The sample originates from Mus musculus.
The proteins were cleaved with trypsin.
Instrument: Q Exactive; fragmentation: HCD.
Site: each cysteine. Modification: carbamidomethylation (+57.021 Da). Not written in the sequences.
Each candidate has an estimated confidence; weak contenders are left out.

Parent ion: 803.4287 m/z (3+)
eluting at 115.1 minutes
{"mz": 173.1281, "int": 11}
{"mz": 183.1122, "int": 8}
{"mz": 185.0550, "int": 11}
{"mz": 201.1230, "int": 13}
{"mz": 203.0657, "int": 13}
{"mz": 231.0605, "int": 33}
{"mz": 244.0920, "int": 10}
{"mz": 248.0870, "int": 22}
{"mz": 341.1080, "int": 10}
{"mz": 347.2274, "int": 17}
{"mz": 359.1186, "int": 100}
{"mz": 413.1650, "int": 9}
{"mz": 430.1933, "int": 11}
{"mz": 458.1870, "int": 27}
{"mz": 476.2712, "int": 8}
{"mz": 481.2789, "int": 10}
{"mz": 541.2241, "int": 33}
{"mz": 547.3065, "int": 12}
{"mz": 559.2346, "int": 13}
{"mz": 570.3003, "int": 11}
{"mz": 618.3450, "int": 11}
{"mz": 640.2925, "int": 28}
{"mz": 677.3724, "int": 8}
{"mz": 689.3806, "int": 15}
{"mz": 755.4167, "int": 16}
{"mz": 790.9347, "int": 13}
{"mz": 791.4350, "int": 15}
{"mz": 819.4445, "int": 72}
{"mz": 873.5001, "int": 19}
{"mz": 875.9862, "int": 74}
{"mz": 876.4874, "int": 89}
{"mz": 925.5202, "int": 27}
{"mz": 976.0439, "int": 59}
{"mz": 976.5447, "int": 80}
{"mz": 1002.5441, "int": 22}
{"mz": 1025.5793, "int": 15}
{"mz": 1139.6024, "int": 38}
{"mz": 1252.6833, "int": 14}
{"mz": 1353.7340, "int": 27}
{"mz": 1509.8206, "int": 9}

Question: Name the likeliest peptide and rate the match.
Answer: DDQVTVIGAGVTLHEALAAAESLK - 0.99

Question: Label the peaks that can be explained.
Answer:
347.2274,y3 +SLK
476.2712,y4 +E
547.3065,y5 +A
618.3450,y6 +A
689.3806,y7 +A
873.5001,y9 +AL
1002.5441,y10 +E
1139.6024,y11 +H
570.3003,y11^2
1252.6833,y12 +L
1353.7340,y13 +T
677.3724,y13^2
1509.8206,y15 +GV
755.4167,y15^2
790.9347,y16^2 +A
819.4445,y17^2 +G
875.9862,y18^2 +I
925.5202,y19^2 +V
976.0439,y20^2 +T
1025.5793,y21^2 +V
231.0605,b2 +DD
359.1186,b3 +Q
458.1870,b4 +V
559.2346,b5 +T
341.1080,b3-H2O
541.2241,b5-H2O
640.2925,b6-H2O
203.0657,a2
430.1933,a4
173.1281,VT-CO internal
183.1122,VT-H2O internal
201.1230,VT internal
244.0920,DQ internal
791.4350,y16^2 iso1
876.4874,y18^2 iso1
976.5447,y20^2 iso1

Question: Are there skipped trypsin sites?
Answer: Missed cleavages: none.

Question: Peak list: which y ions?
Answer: y3, y4, y5, y6, y7, y9, y10, y11, y12, y13, y15, y16, y17, y18, y19, y20 and y21.

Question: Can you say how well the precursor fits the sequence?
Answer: Error in ppm: +2.0 (calculated m/z 803.4271).